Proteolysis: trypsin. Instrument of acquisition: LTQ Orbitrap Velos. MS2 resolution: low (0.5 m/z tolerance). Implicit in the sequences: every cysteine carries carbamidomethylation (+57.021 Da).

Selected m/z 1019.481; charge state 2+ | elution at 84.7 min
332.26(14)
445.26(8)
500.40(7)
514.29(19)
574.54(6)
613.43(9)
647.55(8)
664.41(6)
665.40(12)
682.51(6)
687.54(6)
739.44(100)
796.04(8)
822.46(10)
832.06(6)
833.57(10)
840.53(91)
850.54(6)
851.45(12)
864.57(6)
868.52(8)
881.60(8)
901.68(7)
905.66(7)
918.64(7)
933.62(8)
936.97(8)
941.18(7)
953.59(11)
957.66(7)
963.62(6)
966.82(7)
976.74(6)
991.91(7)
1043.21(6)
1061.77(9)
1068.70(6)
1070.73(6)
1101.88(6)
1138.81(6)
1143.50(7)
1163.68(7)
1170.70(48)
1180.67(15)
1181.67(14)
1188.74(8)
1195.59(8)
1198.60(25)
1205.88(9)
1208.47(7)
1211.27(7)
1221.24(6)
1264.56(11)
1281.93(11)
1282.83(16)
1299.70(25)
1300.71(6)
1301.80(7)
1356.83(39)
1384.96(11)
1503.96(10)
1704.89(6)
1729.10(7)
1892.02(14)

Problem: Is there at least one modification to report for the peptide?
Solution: Nope.

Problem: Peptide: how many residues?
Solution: Number of residues: 17.

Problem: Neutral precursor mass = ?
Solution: Neutral mass: 2036.947 Da; formula: (m/z − 1.00728) × 2.

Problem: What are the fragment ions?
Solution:
| m/z | ion |
|---|---|
| 514.29 | y4 |
| 739.44 | y6 |
| 840.53 | y7 |
| 953.59 | y8 |
| 1170.70 | y10 |
| 1356.83 | y11 |
| 1503.96 | y12 |
| 1704.89 | y14 |
| 682.51 | b6 |
| 868.52 | b7 |
| 1198.60 | b10 |
| 1299.70 | b11 |
| 1892.02 | b16 |
| 822.46 | y7-H2O |
| 664.41 | b6-H2O |
| 665.40 | b6-NH3 |
| 850.54 | b7-H2O |
| 851.45 | b7-NH3 |
| 1180.67 | b10-H2O |
| 1181.67 | b10-H2O iso1 |
| 1300.71 | b11 iso1 |

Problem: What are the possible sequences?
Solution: GLYSNFWCGITPQGFYK (confident)

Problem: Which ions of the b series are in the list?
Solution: b6, b7, b10, b11 and b16.